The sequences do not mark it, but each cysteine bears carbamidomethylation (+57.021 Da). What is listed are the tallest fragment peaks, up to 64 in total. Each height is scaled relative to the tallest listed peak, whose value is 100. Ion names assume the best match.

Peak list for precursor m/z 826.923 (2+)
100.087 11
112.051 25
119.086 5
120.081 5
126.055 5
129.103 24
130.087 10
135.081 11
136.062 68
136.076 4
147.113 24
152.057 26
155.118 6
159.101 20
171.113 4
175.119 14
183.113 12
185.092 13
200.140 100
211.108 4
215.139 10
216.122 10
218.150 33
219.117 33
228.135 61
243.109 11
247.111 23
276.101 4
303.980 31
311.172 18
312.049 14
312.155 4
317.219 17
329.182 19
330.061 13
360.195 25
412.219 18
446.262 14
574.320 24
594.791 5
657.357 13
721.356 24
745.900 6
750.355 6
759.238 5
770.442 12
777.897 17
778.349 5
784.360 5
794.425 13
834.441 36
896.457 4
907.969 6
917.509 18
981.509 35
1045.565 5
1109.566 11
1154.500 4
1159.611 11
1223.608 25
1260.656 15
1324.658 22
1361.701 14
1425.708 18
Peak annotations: 200.140: a2, 228.135: b2, 834.441: y7, 981.509: y8, 218.150: y2, 1223.608: y10, 129.103: y1-H2O, 574.320: y5, 147.113: y1, 721.356: y6, 1324.658: y11, 329.182: b3, 917.509: y8-CH4SO, 412.219: b4-H2O, 1425.708: y12, 311.172: b3-H2O, 317.219: y3, 1260.656: y11-CH4SO, 1361.701: y12-CH4SO, 446.262: y4, 657.357: y6-CH4SO, 770.442: y7-CH4SO, 1159.611: y10-CH4SO, 243.109: internal NQ, 1109.566: y9, 130.087: y1-NH3, 215.139: internal LT, 120.081: immonium F, 1045.565: y9-CH4SO, 211.108: b2-NH3, 171.113: internal VA, 312.155: b3-NH3, 276.101: internal M(+15.99)Q
Call: NLTTNQFLM(+15.99)QEVAK (confident, 99%)
Calculated monoisotopic mass: 1651.8240 Da
Cleavages seen: 12 of 13
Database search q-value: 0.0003
Protein: Constitutive coactivator of PPAR-gamma-like protein 2 (Fam120c, Q8C3F2)
Observed mass: 1651.831 Da
Stretches of unproven order: N1-L2

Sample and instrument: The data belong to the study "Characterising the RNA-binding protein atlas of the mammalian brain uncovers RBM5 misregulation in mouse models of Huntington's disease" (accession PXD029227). Sample from Mus musculus. Experimental condition: material: brain hemisphere dissociated cells; genotype: wild type (R6/2 littermate); treatment: UV cross-linked (254 nm); extract: oligo(dT) pull-down of RNA-bound peptides; method: Q Exactive HF, C18 nanoLC, DDA. Protein digestion was performed with trypsin. Frag. method: HCD.